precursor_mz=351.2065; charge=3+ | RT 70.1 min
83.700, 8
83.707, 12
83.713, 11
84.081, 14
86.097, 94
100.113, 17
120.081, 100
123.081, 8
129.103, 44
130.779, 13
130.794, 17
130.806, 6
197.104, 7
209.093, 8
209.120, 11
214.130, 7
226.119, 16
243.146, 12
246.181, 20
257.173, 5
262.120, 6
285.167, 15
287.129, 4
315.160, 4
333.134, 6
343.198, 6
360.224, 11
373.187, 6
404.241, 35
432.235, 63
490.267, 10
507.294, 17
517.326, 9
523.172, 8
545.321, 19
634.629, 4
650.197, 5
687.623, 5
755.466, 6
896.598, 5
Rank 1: GRAFLFNKV
Assignment confidence: secure, 99%
Mods: none | Chemical formula: C50H78N14O11 | Calculated monoisotopic mass: 1050.5974 Da | Cleavages seen: 6 of 8 | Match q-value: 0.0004 | Source protein: Protein yippee-like 5 (YPEL5, P62699) | Taxon: Homo sapiens
Fragment annotation:
  246.181 y2
  360.224 y3
  507.294 y4
  214.130 b2
  285.167 b3
  432.235 b4
  545.321 b5
  343.198 y3-NH3
  490.267 y4-NH3
  197.104 b2-NH3
  257.173 a3
  404.241 a4
  517.326 a5
  243.146 internal NK
  262.120 internal FN
  84.081 imm K-NH3
  86.097 imm L/I
  120.081 imm F

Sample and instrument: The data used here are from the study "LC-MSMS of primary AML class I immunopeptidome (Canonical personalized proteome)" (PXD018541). Sample from Homo sapiens. Sample details: material: leukemic blasts; clinical group: acute myeloid leukemia; extract: MHC class I peptides. No digest: the peptides were measured without adding a protease. Recorded on Q Exactive HF.